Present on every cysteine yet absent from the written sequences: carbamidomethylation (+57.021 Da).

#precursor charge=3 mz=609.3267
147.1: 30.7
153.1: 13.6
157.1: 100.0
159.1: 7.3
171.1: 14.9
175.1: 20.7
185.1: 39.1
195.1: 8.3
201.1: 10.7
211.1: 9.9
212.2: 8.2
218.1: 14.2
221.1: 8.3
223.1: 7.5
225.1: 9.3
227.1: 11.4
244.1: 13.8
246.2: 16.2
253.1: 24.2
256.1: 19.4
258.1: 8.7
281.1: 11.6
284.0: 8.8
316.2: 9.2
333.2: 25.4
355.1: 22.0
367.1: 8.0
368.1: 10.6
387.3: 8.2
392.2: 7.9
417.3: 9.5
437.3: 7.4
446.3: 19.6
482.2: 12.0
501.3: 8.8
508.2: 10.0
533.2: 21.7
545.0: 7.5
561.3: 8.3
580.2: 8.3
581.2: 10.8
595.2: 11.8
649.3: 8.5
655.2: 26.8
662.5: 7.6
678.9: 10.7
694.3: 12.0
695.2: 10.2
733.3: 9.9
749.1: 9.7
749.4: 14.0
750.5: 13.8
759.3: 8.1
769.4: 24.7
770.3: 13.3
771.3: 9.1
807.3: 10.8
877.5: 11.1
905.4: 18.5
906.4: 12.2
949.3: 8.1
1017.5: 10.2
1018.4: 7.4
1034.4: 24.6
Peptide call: AALVDHDNIKSTDISVK - 98%
Elemental formula: C78H132N22O28
Calculated mass: 1824.9581 Da
Precursor error: +0.1 ppm
Share of listed intensity explained: 20%
Cleavages seen: 10 of 16
Protein match: Osmotically-inducible protein Y (osmY, P0AFH8)
Neutral mass: 1824.958 Da
Order taken from the database: A1-L3, V4-D5, H6-I9
Fragment matches:
  147.1 y_1
  333.2 y_3
  446.3 y_4
  256.1 b_3
  246.2 y_2
  749.4 y_7
  281.1 y_5^2+
  877.5 y_8
  678.9 y_12^2+
  316.2 y_3-17
  561.3 y_5
  662.5 y_6

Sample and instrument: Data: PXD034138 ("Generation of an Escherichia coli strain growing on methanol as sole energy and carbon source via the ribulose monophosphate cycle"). The sample material stems from Escherichia coli. The study compares the proteome of an ancestral methanol-dependent Escherichia coli strain (BW25113 ΔfrmA ΔtpiA expressing mdh, hps and phi) grown on methanol plus pyruvate with that of an evolved synthetic methylotroph grown on methanol alone. Five biological replicate cultures per strain were harvested at mid-exponential phase and analysed by label-free proteomics. Cell pellets were lysed in 8 M urea by sonication, then reduced (TCEP), alkylated (iodoacetamide) and digested with trypsin. Peptides were desalted on C18 and analysed by nanoLC (M-Class, C18) on an Orbitrap Fusion Lumos. Recorded for this sample: material: cells. Cleaved with trypsin. Run on Orbitrap Fusion Lumos. Low-resolution MS/MS; allow 0.5 m/z on fragment masses.